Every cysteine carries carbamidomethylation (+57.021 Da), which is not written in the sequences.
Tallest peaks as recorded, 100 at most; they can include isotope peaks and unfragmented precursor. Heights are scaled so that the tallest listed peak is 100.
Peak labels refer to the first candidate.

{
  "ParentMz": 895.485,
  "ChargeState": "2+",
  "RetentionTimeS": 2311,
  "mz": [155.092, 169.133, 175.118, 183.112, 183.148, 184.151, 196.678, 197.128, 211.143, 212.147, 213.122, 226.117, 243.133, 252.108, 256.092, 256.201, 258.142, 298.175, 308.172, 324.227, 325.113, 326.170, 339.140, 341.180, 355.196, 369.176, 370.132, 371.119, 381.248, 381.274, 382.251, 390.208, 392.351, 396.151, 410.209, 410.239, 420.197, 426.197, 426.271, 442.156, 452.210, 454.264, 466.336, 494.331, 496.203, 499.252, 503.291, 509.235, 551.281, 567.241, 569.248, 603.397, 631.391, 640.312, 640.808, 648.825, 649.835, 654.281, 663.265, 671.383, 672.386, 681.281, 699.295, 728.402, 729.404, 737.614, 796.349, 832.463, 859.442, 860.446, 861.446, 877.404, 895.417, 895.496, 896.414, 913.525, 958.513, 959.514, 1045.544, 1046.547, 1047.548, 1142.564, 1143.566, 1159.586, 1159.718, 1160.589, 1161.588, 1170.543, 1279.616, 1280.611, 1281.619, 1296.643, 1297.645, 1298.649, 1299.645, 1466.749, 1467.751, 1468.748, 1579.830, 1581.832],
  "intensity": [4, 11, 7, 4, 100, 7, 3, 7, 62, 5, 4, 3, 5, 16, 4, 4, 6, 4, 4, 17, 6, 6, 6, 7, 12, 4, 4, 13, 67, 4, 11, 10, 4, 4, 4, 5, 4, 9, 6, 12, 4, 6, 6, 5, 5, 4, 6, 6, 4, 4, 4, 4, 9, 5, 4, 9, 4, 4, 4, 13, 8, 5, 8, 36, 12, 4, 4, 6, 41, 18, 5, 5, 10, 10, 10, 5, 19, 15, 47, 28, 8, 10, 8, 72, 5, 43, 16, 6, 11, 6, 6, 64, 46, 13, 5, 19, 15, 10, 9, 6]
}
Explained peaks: 175.118 y1, 183.148 a2, 184.151 a2 M+1, 211.143 b2, 212.147 b2 M+1, 226.117 internal GPA, 252.108 internal HN, 308.172 internal GIH, 324.227 b3, 339.140 internal HNS, 381.248 b4, 382.251 b4 M+1, 390.208 y4, 466.336 a5, 494.331 b5, 503.291 y5, 603.397 a6, 631.391 b6, 640.312 y13-NH3(2+), 648.825 y13(2+), 671.383 y7, 672.386 y7 M+1, 728.402 y8, 729.404 y8 M+1, 832.463 b8, 859.442 y9, 860.446 y9 M+1, 861.446 y9 M+2, 913.525 b9-H2O, 958.513 y10, 959.514 y10 M+1, 1045.544 y11, 1046.547 y11 M+1, 1047.548 y11 M+2, 1142.564 y12-NH3, 1143.566 y12-NH3 M+1, 1159.586 y12, 1160.589 y12 M+1, 1161.588 y12 M+2, 1279.616 y13-NH3, 1280.611 y13-NH3 M+1, 1281.619 y13-NH3 M+2, 1296.643 y13, 1297.645 y13 M+1, 1298.649 y13 M+2, 1299.645 y13 M+3, 1466.749 y15, 1467.751 y15 M+1, 1468.748 y15 M+2, 1579.830 y16
What it could be:
1. (+26.02)-AIIGIHNSVMGPALGGTR (90%)
Mods: an acetaldehyde adduct on the N-terminus; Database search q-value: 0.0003; Source protein: Leucine dehydrogenase (Fjoh_2201, A5FHT8)

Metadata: Sample species: Flavobacterium johnsoniae UW101. Experimental condition: strain: UW101; material: soluble fraction; extract: SDS-PAGE gel bands, trypsin digest. enzyme=trypsin. MS instrument: Orbitrap Fusion Lumos.